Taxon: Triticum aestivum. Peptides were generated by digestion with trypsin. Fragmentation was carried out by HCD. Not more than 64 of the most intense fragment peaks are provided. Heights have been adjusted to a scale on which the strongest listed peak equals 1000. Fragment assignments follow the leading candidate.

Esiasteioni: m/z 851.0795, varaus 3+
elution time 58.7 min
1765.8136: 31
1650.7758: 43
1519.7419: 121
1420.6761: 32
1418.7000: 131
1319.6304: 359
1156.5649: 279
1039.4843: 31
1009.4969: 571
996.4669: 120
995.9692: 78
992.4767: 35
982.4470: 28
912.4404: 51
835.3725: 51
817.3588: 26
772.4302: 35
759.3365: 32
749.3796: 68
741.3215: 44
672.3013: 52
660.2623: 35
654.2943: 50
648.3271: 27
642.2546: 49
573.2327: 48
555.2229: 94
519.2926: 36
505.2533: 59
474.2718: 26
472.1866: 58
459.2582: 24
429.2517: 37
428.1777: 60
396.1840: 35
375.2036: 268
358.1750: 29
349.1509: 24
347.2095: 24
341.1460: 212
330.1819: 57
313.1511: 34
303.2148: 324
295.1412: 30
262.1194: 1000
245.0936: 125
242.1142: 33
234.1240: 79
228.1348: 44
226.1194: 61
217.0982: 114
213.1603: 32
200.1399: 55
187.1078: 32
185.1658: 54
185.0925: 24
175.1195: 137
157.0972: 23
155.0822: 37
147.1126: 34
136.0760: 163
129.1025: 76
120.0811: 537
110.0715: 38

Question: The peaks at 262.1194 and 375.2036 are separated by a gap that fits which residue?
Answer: It works out to 113.0842, which fits leucine or isoleucine (L/I) (residue mass 113.0841).

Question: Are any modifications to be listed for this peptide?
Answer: No modifications to list.

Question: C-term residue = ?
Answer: R (arginine).

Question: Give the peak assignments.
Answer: 175.12 y(1) +R, 303.21 y(2) +K, 519.29 y(4) +TD, 648.33 y(5) +E, 749.38 y(6) +T, 912.44 y(7) +Y, 1009.50 y(8) +P, 505.25 y(8)^2, 1156.56 y(9) +F, 1319.63 y(10) +Y, 1418.70 y(11) +V, 1519.74 y(12) +T, 1650.78 y(13) +M, 1765.81 y(14) +D, 995.97 y(17)^2 +PGA, 1039.48 y(18)^2 +S, 262.12 b(2) +FN, 375.20 b(3) +I, 474.27 b(4) +V, 992.48 y(8)-NH3, 245.09 b(2)-NH3, 358.18 b(3)-NH3, 234.12 a(2), 347.21 a(3), 155.08 internal-PG, 157.10 internal-SP-CO, 185.09 internal-SP, 185.17 internal-IV-CO, 187.11 internal-VS, 200.14 internal-NI-CO, 213.16 internal-IV, 226.12 internal-PGA, 228.13 internal-NI, 242.11 internal-SPG, 313.15 internal-SPGA, 341.15 internal-PGAD, 472.19 internal-PGADM, 573.23 internal-PGADMT, 120.08 Imm-F, 136.08 Imm-Y, 996.47 y(17)^2 isotope

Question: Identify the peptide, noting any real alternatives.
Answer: FNIVSPGADMTVYFPYTETDKR 99%

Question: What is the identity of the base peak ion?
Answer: The annotation at m/z 262.1194 is b(2), which stands for the first 2 residues (FN), charge 1+.